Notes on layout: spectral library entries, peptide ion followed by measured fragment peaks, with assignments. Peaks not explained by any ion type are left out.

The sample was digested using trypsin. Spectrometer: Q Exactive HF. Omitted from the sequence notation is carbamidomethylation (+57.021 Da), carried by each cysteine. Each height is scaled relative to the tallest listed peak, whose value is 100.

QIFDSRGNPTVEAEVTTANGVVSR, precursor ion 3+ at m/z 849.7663
175.119	7	y(1)
201.087	10	internal-EA
201.124	9	internal-TV
214.154	24	a(2)
229.118	7	internal-VE
242.150	13	b(2)
262.151	6	y(2)
330.128	8	internal-EAE
361.218	10	y(3)
427.217	7	internal-PTVE
517.309	12	y(5)
549.770	16	b(10)-H2O²⁺
558.777	7	b(10)²⁺
599.304	13	b(11)-H2O²⁺
627.294	6	internal-PTVEAE
631.352	33	y(6)
663.827	15	b(12)-H2O²⁺
664.323	16	b(12)-NH3²⁺
672.831	15	b(12)²⁺
699.344	18	b(13)-H2O²⁺
702.390	34	y(7)
708.349	10	b(13)²⁺
763.870	16	b(14)-H2O²⁺
772.869	7	b(14)²⁺
773.370	9	b(14)²⁺ M+1
803.438	45	y(8)
813.900	8	b(15)-NH3²⁺
887.464	6	y(9)-NH3
901.419	21	b(8)-NH3
904.485	100	y(9)
918.438	19	b(8)
1003.552	44	y(10)
1099.518	8	b(10)-NH3
1116.536	8	b(10)
1132.598	25	y(11)
1153.585	15	y(22)²⁺
1198.580	10	b(11)-NH3
1203.629	20	y(12)
1215.607	18	b(11)
1327.621	6	b(12)-NH3
1332.684	21	y(13)
1344.650	9	b(12)
1431.736	6	y(14)
1544.737	8	b(14)
Estimated probability: 0.99